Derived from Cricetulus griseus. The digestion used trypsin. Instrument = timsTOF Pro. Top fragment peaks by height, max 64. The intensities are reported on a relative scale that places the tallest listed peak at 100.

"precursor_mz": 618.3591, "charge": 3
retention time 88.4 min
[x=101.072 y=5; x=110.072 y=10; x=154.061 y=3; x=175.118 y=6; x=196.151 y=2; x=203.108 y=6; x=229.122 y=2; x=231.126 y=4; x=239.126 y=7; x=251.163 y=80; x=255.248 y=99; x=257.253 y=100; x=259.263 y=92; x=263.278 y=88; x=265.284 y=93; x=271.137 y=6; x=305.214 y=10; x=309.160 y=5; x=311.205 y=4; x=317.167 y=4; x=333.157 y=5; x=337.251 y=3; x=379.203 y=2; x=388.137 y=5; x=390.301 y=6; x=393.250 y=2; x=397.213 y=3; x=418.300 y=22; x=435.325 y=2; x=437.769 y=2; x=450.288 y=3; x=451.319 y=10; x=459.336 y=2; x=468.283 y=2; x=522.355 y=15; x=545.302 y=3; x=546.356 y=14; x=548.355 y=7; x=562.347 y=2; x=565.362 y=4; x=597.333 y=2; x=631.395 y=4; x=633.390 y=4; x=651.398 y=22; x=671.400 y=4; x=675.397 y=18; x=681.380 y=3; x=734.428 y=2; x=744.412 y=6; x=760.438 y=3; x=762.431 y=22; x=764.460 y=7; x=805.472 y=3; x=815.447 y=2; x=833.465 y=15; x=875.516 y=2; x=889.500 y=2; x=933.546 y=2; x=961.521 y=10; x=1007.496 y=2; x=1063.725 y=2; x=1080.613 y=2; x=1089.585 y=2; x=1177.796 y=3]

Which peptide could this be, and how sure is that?
1. (tmtpro)-IQESAQQIEAK(tmtpro) - 0.99

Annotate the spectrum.
  101.07 immonium Q
  305.21 tag ion
  390.30 a1
  418.30 b1
  437.77 y5-H2O^2+
  451.32 y1
  522.36 y2
  546.36 b2
  633.39 y3-H2O
  651.40 y3
  675.40 b3
  744.41 b4-H2O
  762.43 b4
  805.47 a5
  833.47 b5
  875.52 y5-NH3
  961.52 b6
  1089.59 b7

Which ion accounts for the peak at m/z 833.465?
The signal at m/z 833.465 is annotated b5: the first 5 residues (IQESA), charge 1+.

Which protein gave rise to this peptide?
Uveal autoantigen with coiled-coil domains and ankyrin repeats (Uaca, A0A8C2L8F7), residues 1304 to 1314.

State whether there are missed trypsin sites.
None present.